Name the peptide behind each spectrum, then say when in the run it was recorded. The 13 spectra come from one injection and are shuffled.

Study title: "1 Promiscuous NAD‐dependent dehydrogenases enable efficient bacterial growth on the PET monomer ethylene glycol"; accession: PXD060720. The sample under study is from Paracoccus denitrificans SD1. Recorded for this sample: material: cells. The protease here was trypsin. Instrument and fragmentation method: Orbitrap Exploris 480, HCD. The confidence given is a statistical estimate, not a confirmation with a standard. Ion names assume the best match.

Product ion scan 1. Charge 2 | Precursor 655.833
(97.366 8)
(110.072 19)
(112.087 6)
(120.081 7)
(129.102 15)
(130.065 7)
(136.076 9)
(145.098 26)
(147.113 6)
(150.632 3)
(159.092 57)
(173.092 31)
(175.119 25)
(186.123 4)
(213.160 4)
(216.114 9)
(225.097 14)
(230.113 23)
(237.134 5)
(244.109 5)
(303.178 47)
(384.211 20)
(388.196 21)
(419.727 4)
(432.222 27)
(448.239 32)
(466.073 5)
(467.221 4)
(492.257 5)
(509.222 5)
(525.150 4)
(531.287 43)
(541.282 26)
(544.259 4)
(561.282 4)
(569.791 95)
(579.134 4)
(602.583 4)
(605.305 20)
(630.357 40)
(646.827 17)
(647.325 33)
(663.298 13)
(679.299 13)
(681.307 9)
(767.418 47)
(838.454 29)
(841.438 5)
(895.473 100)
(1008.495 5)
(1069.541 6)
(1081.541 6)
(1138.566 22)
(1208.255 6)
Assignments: 175.119 y1, 303.178 y2, 432.222 y3, 531.287 y4, 630.357 y5, 767.418 y6, 384.211 y6²⁺, 838.454 y7, 419.727 y7²⁺, 895.473 y8, 448.239 y8²⁺, 1081.541 y9, 541.282 y9²⁺, 1138.566 y10, 569.791 y10²⁺, 605.305 y11²⁺, 173.092 b2, 230.113 b3, 544.259 b6, 681.307 b7, 1008.495 b10, 561.282 y10-NH3²⁺, 663.298 b7-H2O, 145.098 a2, 646.827 parent-H2O²⁺, 647.325 parent-NH3²⁺, 216.114 int. GW-CO, 237.134 int. HV, 244.109 int. GW, 110.072 imm(H), 112.087 imm(R-NH3), 159.092 imm(W)
Candidate peptides: {"TAGWGAHVVEQR": 0.99}
tR = 26.7 min

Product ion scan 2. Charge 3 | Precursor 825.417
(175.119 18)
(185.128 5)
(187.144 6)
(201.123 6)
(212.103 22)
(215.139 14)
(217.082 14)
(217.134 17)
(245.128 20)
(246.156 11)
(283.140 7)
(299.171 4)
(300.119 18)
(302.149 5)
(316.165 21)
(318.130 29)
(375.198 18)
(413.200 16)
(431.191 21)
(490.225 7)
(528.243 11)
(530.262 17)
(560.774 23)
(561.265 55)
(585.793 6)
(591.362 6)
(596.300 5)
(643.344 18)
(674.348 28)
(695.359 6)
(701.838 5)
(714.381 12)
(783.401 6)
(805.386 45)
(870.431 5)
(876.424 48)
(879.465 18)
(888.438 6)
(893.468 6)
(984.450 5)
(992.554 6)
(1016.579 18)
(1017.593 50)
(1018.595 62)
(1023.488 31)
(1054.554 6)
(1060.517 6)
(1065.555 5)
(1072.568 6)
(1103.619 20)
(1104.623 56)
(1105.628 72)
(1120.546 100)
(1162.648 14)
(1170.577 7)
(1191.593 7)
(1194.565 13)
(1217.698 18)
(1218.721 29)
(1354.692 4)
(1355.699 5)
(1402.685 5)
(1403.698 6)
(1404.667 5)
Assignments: 175.119 y1, 246.156 y2, 375.198 y3, 490.225 y4, 561.265 y5, 674.348 y6, 805.386 y7, 876.424 y8, 1023.488 y9, 1120.546 y10, 560.774 y10²⁺, 1191.593 y11, 596.300 y11²⁺, 1402.685 y13, 701.838 y13²⁺, 185.128 b2, 714.381 b7, 1072.568 b11, 1354.692 b14, 1054.554 b11-H2O, 283.140 int. PNA, 302.149 int. PGF, 316.165 int. APF, 431.191 int. PGFE, 530.262 int. PGFEV, 643.344 int. PGFEVI, 1355.699 b14 isotope, 1403.698 y13 isotope
Candidate peptides: {"LAPGFEVIGTSPNAPFAMIADEAR": 0.99}
tR = 101.4 min

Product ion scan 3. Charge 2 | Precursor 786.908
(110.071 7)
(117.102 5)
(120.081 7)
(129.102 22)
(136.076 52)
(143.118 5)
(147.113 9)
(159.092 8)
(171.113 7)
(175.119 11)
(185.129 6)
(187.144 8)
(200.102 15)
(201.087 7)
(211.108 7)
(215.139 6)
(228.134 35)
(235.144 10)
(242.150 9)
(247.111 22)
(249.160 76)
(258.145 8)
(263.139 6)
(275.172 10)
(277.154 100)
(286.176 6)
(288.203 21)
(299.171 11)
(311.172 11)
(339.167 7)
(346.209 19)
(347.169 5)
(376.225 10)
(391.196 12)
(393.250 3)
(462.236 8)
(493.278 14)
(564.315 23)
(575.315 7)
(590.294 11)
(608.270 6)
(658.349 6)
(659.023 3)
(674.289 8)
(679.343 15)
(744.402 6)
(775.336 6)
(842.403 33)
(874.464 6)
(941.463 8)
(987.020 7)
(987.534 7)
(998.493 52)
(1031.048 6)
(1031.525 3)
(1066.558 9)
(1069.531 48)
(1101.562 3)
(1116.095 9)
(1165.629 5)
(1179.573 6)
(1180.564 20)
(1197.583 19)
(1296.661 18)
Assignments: 147.113 y1, 275.172 y2, 346.209 y3, 493.278 y4, 564.315 y5, 679.343 y6, 842.403 y7, 941.463 y8, 998.493 y9, 1069.531 y10, 1197.583 y11, 1296.661 y12, 277.154 b2, 376.225 b3, 575.315 b5, 129.102 y1-H2O, 258.145 y2-NH3, 462.236 y8-H2O²⁺, 1179.573 y11-H2O, 1180.564 y11-NH3, 590.294 y11-H2O²⁺, 249.160 a2, 200.102 int. QA, 228.134 int. VQ, 235.144 int. YV-CO, 263.139 int. YV, 299.171 int. VQA, 347.169 int. FAQ, 391.196 int. YVQ, 120.081 imm(F), 136.076 imm(Y)
Candidate peptides: {"IYVQAGVYDAFAQK": 0.99}
tR = 63.8 min

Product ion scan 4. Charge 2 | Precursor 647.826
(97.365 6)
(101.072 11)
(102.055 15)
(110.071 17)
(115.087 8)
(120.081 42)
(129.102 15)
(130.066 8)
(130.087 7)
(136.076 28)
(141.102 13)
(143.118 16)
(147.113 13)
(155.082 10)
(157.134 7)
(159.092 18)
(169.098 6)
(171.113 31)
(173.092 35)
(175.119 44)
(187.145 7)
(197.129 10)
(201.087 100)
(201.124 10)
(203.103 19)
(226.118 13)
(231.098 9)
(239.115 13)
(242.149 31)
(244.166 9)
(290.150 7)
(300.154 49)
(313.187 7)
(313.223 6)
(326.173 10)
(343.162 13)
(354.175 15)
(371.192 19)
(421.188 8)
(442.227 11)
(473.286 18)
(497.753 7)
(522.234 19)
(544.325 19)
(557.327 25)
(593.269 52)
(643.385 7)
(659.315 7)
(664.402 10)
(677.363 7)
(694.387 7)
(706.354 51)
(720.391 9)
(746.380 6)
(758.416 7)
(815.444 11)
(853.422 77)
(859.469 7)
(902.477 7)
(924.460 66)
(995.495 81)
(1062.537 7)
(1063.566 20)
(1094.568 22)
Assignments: 175.119 y1, 290.150 y2, 421.188 y3, 522.234 y4, 593.269 y5, 706.354 y6, 853.422 y7, 924.460 y8, 995.495 y9, 1094.568 y10, 201.087 b2, 300.154 b3, 371.192 b4, 442.227 b5, 173.092 a2, 143.118 int. VA-CO, 171.113 int. VA, 242.149 int. VAA, 102.055 imm(E), 120.081 imm(F)
Candidate peptides: {"AEVAAFIATMDR": 0.99}
tR = 71.5 min

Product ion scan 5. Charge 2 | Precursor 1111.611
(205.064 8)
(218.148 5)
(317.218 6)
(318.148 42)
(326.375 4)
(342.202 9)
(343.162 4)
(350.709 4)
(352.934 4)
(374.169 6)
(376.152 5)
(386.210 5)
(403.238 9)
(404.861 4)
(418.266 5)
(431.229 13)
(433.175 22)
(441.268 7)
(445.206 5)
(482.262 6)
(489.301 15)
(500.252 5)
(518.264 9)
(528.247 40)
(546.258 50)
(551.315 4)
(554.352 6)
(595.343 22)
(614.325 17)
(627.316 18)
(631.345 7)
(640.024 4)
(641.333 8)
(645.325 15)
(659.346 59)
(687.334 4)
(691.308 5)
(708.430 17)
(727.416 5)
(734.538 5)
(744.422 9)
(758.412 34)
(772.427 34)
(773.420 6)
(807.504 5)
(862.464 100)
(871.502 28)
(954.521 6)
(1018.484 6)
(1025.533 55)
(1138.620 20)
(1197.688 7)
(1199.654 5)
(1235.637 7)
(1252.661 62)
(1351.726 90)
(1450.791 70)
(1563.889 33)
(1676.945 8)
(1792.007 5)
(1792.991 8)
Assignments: 218.148 y2, 317.218 y3, 418.266 y4, 489.301 y5, 862.464 y8, 1025.533 y9, 1138.620 y10, 1252.661 y11, 1351.726 y12, 1450.791 y13, 1563.889 y14, 1676.945 y15, 1792.007 y16, 318.148 b3, 431.229 b4, 546.258 b5, 659.346 b6, 772.427 b7, 871.502 b8, 1197.688 b11, 1235.637 y11-NH3, 482.262 b5-CH4SO, 528.247 b5-H2O, 595.343 b6-CH4SO, 641.333 b6-H2O, 708.430 b7-CH4SO, 403.238 a4, 518.264 a5, 631.345 a6, 205.064 int. GM[Oxidation], 342.202 int. IDL, 374.169 int. PFE, 376.152 int. M[Oxidation]ID, 433.175 int. GM[Oxidation]ID, 441.268 int. DLLV, 445.206 int. PFEA, 645.325 int. PFEATV
Candidate peptides: {"IGM[Oxidation]IDLLVVNLYPFEATVAK": 0.99}
tR = 112.2 min

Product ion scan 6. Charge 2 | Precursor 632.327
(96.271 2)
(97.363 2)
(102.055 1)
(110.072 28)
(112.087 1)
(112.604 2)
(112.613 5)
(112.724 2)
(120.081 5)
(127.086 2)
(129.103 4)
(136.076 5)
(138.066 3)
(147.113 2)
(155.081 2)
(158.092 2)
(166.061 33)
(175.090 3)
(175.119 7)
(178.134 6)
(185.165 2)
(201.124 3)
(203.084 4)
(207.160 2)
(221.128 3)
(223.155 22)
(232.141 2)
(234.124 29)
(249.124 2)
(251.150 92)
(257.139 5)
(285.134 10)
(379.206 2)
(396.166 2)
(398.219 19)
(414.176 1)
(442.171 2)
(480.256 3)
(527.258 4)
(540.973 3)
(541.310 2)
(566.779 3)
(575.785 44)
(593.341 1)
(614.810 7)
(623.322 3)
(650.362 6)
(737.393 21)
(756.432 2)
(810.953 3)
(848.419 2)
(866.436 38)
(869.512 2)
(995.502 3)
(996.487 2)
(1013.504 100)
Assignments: 175.119 y1, 232.141 y2, 379.206 y3, 480.256 y4, 593.341 y5, 650.362 y6, 737.393 y7, 866.436 y8, 1013.504 y9, 575.785 y10²⁺, 251.150 b2, 398.219 b3, 527.258 b4, 158.092 y1-NH3, 848.419 y8-H2O, 995.502 y9-H2O, 996.487 y9-NH3, 566.779 y10-H2O²⁺, 223.155 a2, 623.322 parent-H2O²⁺, 221.128 int. TF-CO, 249.124 int. TF, 257.139 int. HF-CO, 285.134 int. HF, 396.166 int. HFE-H2O, 414.176 int. HFE, 102.055 imm(E), 110.072 imm(H), 112.087 imm(R-NH3), 120.081 imm(F)
Candidate peptides: {"LHFESGLTFGR": 0.99}
tR = 56.2 min

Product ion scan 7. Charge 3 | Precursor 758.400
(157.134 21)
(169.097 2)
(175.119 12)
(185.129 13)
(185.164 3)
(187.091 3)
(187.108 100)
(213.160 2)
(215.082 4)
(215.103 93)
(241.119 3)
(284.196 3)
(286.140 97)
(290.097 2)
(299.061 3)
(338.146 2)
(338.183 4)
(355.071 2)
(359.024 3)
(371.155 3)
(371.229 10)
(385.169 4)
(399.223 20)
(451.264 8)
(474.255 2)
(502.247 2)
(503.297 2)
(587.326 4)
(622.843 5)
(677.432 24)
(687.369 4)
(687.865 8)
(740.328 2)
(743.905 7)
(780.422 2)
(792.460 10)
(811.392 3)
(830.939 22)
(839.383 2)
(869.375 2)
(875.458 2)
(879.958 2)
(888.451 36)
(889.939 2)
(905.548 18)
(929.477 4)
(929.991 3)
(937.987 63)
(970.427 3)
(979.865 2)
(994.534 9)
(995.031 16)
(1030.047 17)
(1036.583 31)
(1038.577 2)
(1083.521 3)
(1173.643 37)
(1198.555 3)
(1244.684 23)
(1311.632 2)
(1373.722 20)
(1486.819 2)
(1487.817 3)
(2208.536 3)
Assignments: 175.119 y1, 338.183 y2, 451.264 y3, 677.432 y5, 792.460 y6, 905.548 y7, 1036.583 y8, 1173.643 y9, 587.326 y9²⁺, 1244.684 y10, 622.843 y10²⁺, 1373.722 y11, 687.369 y11²⁺, 1486.819 y12, 743.905 y12²⁺, 830.939 y14²⁺, 888.451 y15²⁺, 937.987 y16²⁺, 994.534 y17²⁺, 1030.047 y18²⁺, 215.103 b2, 286.140 b3, 399.223 b4, 929.477 y16-NH3²⁺, 187.108 a2, 371.229 a4, 157.134 int. AI-CO, 185.129 int. AI, 185.164 int. IV-CO, 213.160 int. IV, 284.196 int. VAI, 290.097 int. DSS, 338.146 int. EAH, 995.031 y17²⁺ isotope, 1487.817 y12 isotope
Candidate peptides: {"DVAIVDSSIEAHMLDLLIYR": 0.99}
tR = 112.8 min

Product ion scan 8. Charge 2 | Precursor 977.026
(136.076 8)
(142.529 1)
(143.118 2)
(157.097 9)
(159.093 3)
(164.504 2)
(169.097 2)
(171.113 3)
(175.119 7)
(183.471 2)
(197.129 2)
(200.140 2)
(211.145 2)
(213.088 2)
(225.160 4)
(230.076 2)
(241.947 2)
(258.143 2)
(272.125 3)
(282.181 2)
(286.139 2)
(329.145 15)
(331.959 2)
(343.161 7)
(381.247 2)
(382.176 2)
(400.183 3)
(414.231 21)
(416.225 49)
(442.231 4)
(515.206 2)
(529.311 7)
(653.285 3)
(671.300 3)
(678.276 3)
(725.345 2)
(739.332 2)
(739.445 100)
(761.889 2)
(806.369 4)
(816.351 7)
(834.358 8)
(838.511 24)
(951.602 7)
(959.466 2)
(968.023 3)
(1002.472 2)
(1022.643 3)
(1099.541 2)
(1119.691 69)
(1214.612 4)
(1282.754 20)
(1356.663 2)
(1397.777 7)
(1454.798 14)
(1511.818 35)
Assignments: 175.119 y1, 416.225 y4, 529.311 y5, 739.445 y7, 838.511 y8, 951.602 y9, 1022.643 y10, 1119.691 y11, 1282.754 y12, 1397.777 y13, 1454.798 y14, 1511.818 y15, 157.097 b2, 272.125 b3, 329.145 b4, 442.231 b5, 671.300 b8, 834.358 b9, 1214.612 b13, 653.285 b8-H2O, 816.351 b9-H2O, 806.369 a9, 968.023 parent-H2O²⁺, 143.118 int. GI-CO, 169.097 int. PA, 171.113 int. GI, 197.129 int. VP, 211.145 int. PL, 230.076 int. GGD, 282.181 int. PAI, 286.139 int. DGI, 343.161 int. DGIG, 381.247 int. PAIV, 136.076 imm(Y)
Candidate peptides: {"GVDGIGGDYPAIVPLLPSGR": 0.99}
tR = 92.2 min

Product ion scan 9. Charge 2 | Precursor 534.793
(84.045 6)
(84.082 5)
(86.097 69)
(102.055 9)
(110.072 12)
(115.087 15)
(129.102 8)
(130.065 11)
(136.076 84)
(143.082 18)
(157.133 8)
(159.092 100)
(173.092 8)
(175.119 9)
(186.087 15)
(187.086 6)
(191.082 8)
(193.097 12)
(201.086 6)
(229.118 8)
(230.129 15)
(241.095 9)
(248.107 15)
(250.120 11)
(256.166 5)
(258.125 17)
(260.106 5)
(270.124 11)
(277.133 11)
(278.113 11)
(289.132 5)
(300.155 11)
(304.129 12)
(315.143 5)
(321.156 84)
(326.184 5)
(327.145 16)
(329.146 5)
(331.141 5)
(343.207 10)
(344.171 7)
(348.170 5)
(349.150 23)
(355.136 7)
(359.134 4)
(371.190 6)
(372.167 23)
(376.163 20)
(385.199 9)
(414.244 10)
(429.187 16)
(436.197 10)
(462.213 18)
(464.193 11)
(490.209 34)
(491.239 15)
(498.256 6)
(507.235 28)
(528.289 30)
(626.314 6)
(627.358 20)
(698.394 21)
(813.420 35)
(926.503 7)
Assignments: 175.119 y1, 343.207 y3, 414.244 y4, 528.289 y5, 627.358 y6, 698.394 y7, 813.420 y8, 926.503 y9, 143.082 b2, 256.166 b3, 371.190 b4, 326.184 y3-NH3, 115.087 a2, 300.155 int. ALD, 86.097 imm(L/I)
Candidate peptides: {"AALDAVNAPAR": 0.99}
tR = 25.7 min

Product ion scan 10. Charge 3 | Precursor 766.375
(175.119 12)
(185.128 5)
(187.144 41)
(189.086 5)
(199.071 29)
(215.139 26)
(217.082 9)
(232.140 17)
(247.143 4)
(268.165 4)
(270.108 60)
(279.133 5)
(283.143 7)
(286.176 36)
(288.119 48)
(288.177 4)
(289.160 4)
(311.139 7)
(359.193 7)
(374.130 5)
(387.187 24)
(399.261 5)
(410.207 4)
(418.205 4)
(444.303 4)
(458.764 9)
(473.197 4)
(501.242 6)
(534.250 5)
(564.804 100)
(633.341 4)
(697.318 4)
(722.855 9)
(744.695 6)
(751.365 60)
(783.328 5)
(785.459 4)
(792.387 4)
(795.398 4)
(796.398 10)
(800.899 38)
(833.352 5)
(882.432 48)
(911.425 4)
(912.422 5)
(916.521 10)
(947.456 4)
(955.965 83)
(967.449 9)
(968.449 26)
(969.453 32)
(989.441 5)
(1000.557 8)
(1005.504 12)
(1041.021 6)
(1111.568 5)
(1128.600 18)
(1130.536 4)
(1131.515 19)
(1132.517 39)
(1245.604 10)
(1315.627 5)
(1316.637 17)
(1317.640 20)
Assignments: 175.119 y1, 444.303 y3, 916.521 y7, 458.764 y7²⁺, 1128.600 y9, 564.804 y9²⁺, 722.855 y12²⁺, 751.365 y13²⁺, 800.899 y14²⁺, 882.432 y15²⁺, 955.965 y16²⁺, 1005.504 y17²⁺, 1041.021 y18²⁺, 217.082 b2, 288.119 b3, 387.187 b4, 534.250 b5, 697.318 b6, 1111.568 y9-NH3, 792.387 y14-NH3²⁺, 947.456 y16-NH3²⁺, 199.071 b2-H2O, 270.108 b3-H2O, 189.086 a2, 359.193 a4, 247.143 int. VF, 283.143 int. FY-CO, 311.139 int. FY, 374.130 int. GSND, 410.207 int. VFY
Candidate peptides: {"DTAVFYVGSNDPDELTEIRR": 0.99}
Likely co-fragmented peptide: TIALYGDYTLADGR/2 at m/z 764.88, with 215.139 b2, 232.140 y2, 286.176 b3, 399.261 b4, 418.205 y4, 795.398 y7, 967.449 y9
tR = 65.4 min

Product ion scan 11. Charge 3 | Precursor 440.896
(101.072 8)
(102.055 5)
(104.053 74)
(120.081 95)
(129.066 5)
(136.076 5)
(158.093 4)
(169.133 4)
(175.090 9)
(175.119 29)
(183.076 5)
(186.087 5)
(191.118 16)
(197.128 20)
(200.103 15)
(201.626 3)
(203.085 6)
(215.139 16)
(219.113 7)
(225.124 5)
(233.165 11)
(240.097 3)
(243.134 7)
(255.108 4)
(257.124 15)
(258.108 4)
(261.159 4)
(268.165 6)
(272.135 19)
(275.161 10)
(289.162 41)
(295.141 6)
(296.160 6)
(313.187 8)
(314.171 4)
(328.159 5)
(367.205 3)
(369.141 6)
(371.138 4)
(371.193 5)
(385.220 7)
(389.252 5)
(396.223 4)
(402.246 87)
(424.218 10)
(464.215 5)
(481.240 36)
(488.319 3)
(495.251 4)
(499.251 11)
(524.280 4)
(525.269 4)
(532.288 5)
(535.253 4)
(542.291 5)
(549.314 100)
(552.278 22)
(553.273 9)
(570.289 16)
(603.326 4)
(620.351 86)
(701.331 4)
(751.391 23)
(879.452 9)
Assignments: 175.119 y1, 289.162 y2, 402.246 y3, 201.626 y3²⁺, 549.314 y4, 275.161 y4²⁺, 620.351 y5, 751.391 y6, 879.452 y8, 243.134 b2, 314.171 b3, 499.251 b5, 570.289 b6, 701.331 b7, 158.093 y1-NH3, 272.135 y2-NH3, 385.220 y3-NH3, 532.288 y4-NH3, 603.326 y5-NH3, 225.124 b2-H2O, 296.160 b3-H2O, 424.218 b4-H2O, 481.240 b5-H2O, 552.278 b6-H2O, 102.055 a1, 215.139 a2, 542.291 a6, 129.066 int. GA, 175.090 int. AM-CO, 186.087 int. QG, 191.118 int. AF-CO, 200.103 int. AQ, 203.085 int. AM, 219.113 int. AF, 233.165 int. FL-CO, 257.124 int. AQG, 261.159 int. FL, 313.187 int. LAQ, 328.159 int. AQGA, 101.072 imm(Q), 104.053 imm(M), 120.081 imm(F)
Candidate peptides: {"ELAQGAMAFLNR": 0.99}
tR = 68.5 min

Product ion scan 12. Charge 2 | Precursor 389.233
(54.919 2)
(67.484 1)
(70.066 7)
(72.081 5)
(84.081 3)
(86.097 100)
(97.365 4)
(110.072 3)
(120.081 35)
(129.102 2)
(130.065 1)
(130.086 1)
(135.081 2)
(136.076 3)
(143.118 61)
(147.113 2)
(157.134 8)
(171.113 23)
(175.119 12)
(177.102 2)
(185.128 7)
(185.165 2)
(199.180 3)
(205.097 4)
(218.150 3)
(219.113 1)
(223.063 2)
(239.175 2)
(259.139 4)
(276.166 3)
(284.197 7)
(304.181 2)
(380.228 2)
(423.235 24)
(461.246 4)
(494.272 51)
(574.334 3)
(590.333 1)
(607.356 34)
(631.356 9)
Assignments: 175.119 y1, 276.166 y2, 423.235 y3, 494.272 y4, 607.356 y5, 304.181 y5²⁺, 171.113 b2, 284.197 b3, 259.139 y2-NH3, 590.333 y5-NH3, 143.118 a2, 380.228 parent-H2O²⁺, 157.134 int. LA-CO, 185.128 int. LA, 219.113 int. AF, 86.097 imm(L/I), 120.081 imm(F)
Candidate peptides: {"GLLAFTR": 0.99}
tR = 54.3 min

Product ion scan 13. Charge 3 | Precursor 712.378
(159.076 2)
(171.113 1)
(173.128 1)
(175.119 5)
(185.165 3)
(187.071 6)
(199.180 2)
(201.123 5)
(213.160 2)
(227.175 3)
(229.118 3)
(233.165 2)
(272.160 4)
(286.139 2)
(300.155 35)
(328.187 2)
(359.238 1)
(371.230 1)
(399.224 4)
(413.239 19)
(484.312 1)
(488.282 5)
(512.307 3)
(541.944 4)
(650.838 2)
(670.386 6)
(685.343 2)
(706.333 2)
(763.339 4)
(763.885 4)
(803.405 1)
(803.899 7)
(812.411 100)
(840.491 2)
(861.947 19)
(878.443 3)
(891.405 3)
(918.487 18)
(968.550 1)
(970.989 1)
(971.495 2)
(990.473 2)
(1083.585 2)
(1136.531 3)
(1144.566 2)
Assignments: 175.119 y1, 359.238 y3, 488.282 y4, 1144.566 y10, 650.838 y11²⁺, 763.885 y13²⁺, 812.411 y14²⁺, 861.947 y15²⁺, 187.071 b2, 300.155 b3, 413.239 b4, 512.307 b5, 803.405 y14-H2O²⁺, 803.899 y14-NH3²⁺, 159.076 a2, 272.160 a3, 484.312 a5, 185.165 int. LV-CO, 199.180 int. IL-CO, 213.160 int. LV, 227.175 int. IL
Candidate peptides: {"DAILVPPERPEIMADEIAR": 0.99}
Likely co-fragmented peptide: DLLDQGIPGEVIR/2 at m/z 712.89, with 229.118 b2, 670.386 y6, 840.491 y8, 968.550 y9, 1083.585 y10
tR = 73.4 min